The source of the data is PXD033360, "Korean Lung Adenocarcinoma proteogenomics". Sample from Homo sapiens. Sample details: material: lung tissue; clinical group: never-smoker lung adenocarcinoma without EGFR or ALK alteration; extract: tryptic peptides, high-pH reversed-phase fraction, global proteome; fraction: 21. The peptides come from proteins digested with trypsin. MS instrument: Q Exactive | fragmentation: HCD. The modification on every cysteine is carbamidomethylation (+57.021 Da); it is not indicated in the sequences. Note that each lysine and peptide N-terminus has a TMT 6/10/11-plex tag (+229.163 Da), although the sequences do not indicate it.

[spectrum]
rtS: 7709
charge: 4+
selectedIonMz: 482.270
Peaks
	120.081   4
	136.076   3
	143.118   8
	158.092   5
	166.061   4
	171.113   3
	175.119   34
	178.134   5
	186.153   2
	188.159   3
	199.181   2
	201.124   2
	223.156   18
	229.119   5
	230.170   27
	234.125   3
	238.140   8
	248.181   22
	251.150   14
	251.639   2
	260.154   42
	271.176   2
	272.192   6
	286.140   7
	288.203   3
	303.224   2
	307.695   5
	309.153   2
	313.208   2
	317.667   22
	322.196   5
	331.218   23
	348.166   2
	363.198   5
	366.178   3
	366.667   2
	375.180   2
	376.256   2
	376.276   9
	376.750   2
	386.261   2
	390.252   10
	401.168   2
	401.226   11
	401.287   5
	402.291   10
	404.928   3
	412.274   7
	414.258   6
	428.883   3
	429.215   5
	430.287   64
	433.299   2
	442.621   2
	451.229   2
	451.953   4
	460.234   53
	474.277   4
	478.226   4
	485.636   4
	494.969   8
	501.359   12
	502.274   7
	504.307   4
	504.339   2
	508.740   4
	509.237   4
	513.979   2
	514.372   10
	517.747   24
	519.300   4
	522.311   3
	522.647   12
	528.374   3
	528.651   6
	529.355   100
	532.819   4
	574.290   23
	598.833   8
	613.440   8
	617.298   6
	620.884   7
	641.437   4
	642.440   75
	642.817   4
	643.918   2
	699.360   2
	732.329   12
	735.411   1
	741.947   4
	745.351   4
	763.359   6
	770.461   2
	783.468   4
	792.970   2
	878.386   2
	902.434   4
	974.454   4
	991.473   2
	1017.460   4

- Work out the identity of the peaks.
  - y1 +R, 175.119
- y4 +TSR, 519.300
- y4 2+, 260.154
- y5 2+ +D, 317.667
- y6 2+ +D, 375.180
- y8 2+ +GL, 460.234
- y9 2+ +D, 517.747
- y10 2+ +I, 574.290
- y11 2+ +H, 642.817
- y11 3+, 428.883
- y12 2+ +L, 699.360
- b1 +T, 331.218
- b2 +V, 430.287
- b3 +V, 529.355
- b4 +L, 642.440
- b5 2+ +H, 390.252
- b7 2+ +ID, 504.307
- b8 2+ +G, 532.819
- y1-NH3, 158.092
- y2-H2O, 313.208
- y3-NH3, 401.226
- y4-NH3, 502.274
- y4-H2O 2+, 251.150
- y4-NH3 2+, 251.639
- y5-NH3, 617.298
- y5-NH3 2+, 309.153
- y6-NH3, 732.329
- y6-H2O 2+, 366.178
- y6-NH3 2+, 366.667
- y8-NH3, 902.434
- y8-H2O 2+, 451.229
- y9-NH3, 1017.460
- y9-H2O 2+, 508.740
- y9-NH3 2+, 509.237
- b2-H2O, 412.274
- a1, 303.224
- a2, 402.291
- a3, 501.359
- internal GL-CO, 143.118
- internal GL, 171.113
- internal ID-CO, 201.124
- internal ID, 229.119
- internal IDG, 286.140
- internal DGLD, 401.168
- tag ion, 230.170

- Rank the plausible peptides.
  {"TVVLHIDGLDDTSRR": "firm, 98%"}

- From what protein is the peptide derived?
  Armadillo repeat-containing protein 1 (ARMC1, Q9NVT9), residues 144 to 158.

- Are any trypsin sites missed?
  The number of missed sites is 1: after R14.

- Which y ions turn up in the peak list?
  y1, y4, y5, y6, y8, y9, y10, y11 and y12.